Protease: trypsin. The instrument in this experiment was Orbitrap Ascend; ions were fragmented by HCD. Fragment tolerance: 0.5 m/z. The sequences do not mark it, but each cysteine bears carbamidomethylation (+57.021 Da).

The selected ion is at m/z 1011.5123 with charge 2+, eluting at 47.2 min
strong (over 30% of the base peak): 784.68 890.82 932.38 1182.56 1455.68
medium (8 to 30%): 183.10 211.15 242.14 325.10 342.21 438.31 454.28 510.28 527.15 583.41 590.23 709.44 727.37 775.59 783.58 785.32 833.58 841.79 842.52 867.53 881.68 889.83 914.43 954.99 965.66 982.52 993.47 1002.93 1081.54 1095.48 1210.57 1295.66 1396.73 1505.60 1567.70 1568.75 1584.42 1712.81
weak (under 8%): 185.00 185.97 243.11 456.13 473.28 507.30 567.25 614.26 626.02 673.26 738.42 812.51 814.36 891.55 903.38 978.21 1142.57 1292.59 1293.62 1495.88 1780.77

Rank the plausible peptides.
{"GQVGGQVSVEVDSAPGTDLAK(+8.01)": "very high"}

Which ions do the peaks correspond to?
{"b4-NH3": 325.10, "b4": 342.21, "y4": 454.28, "b6-NH3": 510.28, "b6": 527.15, "y7": 709.44, "y9": 867.53, "y10": 982.52, "y11": 1081.54, "y12": 1210.57, "y13-NH3": 1292.59, "y13-NH3 iso1": 1293.62, "b14-H2O": 1295.66, "y14": 1396.73, "y15": 1495.88, "b17": 1568.75}

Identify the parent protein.
Keratin, type I cytoskeletal 19 (KRT19, P08727), residues 227 to 247.

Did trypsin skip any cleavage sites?
None present.

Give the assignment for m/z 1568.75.
The annotation at m/z 1568.75 is b17, which stands for the first 17 residues (GQVGGQVSVEVDSAPGT), charge 1+.